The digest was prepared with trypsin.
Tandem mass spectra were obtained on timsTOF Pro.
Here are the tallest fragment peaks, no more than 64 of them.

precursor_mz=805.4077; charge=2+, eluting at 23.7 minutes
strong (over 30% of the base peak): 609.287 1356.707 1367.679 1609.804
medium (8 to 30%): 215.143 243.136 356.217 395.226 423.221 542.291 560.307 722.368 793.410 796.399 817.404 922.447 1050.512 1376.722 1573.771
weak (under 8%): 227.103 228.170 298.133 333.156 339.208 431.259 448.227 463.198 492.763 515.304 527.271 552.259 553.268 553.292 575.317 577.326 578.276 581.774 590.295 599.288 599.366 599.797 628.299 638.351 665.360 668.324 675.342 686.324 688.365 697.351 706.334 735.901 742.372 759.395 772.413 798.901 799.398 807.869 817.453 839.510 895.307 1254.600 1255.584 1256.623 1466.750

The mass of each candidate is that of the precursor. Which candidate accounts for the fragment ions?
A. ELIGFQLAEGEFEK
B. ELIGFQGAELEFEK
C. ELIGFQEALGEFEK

C
Per candidate, the matched b and y ions number 12 for A, 12 for B and 15 for C.

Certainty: 0.99
Matched peaks:
y3	423.221
y4	552.259
y5	609.287
y6	722.368
y7	793.410
y8	922.447
y9	1050.512
y10(2+)	599.288
y11	1254.600
y12	1367.679
b2	243.136
b3	356.217
b5	560.307
b6	688.365
b7	817.404
y10-H2O(2+)	590.295
y12-H2O(2+)	675.342
b4-H2O	395.226
b5-H2O	542.291
b7-H2O	799.398
parent-H2O(2+)	796.399
parent	1609.804
internal-GFQ	333.156